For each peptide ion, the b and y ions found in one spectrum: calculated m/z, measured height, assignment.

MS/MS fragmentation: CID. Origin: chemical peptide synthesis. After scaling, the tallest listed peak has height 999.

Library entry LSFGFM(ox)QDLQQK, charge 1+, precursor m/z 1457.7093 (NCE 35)
516.314 999 y(4)
631.341 440 y(5)
699.317 70 b(6)
759.400 330 y(6)
827.376 80 b(7)
906.435 290 y(7)
942.403 649 b(8)
1053.503 280 y(8)
1055.487 539 b(9)
1110.525 679 y(9)
1183.545 899 b(10)
1257.593 919 y(10)
1311.604 869 b(11)
1344.625 180 y(11)

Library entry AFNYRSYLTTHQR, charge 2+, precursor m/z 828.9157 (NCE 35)
303.178 150 y(2)
333.156 100 b(3)
440.236 275 y(3)
451.711 50 b(7)++
496.219 75 b(4)
503.259 50 y(8)++
541.284 300 y(4)
558.777 100 b(9)++
581.310 75 y(9)++
609.301 25 b(10)++
642.332 475 y(5)
652.320 375 b(5)
662.841 275 y(10)++
677.831 125 b(11)++
719.863 200 y(11)++
739.352 150 b(6)
741.860 649 b(12)++
755.416 300 y(6)
793.397 200 y(12)++
902.416 125 b(7)
918.479 375 y(7)
1005.511 999 y(8)
1015.500 225 b(8)
1116.547 175 b(9)
1217.595 325 b(10)
1354.654 350 b(11)
1438.719 50 y(11)
1482.712 400 b(12)

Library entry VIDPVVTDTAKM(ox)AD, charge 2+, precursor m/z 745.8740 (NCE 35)
213.160 30 b(2)
328.187 290 b(3)
352.117 80 y(3)
384.166 110 y(7)++
425.239 40 b(4)
480.212 160 y(4)
484.224 100 y(9)++
524.308 200 b(5)
533.758 40 y(10)++
551.249 100 y(5)
570.319 40 b(11)++
582.284 659 y(11)++
623.376 659 b(6)
639.798 639 y(12)++
643.837 190 b(12)++
652.297 250 y(6)
679.355 999 b(13)++
696.340 100 y(13)++
724.424 270 b(7)
767.324 220 y(7)
839.451 150 b(8)
868.372 819 y(8)
940.499 60 b(9)
967.440 410 y(9)
1011.536 130 b(10)
1066.509 40 y(10)
1139.631 180 b(11)
1163.561 709 y(11)
1278.588 579 y(12)
1286.666 20 b(12)

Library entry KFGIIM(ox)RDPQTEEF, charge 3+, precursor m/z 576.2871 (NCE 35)
166.086 48 y(1)
295.129 36 y(2)
424.171 24 y(3)
431.752 12 b(7)++
489.266 190 b(8)++
525.219 36 y(4)
537.792 24 b(9)++
559.360 48 b(5)
601.821 95 b(10)++
652.345 143 b(11)++
653.278 36 y(5)
716.866 500 b(12)++
750.330 36 y(6)
781.388 999 b(13)++
799.880 12 y(13)++

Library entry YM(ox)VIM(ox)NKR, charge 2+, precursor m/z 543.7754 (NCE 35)
175.119 285 y(1)
303.214 143 y(2)
311.106 476 b(2)
388.726 285 y(6)++
410.174 333 b(3)
417.257 190 y(3)
456.720 143 b(7)++
462.244 285 y(7)++
523.258 380 b(4)
564.292 285 y(4)
670.294 95 b(5)
677.376 666 y(5)
776.445 999 y(6)
784.337 238 b(6)
912.432 190 b(7)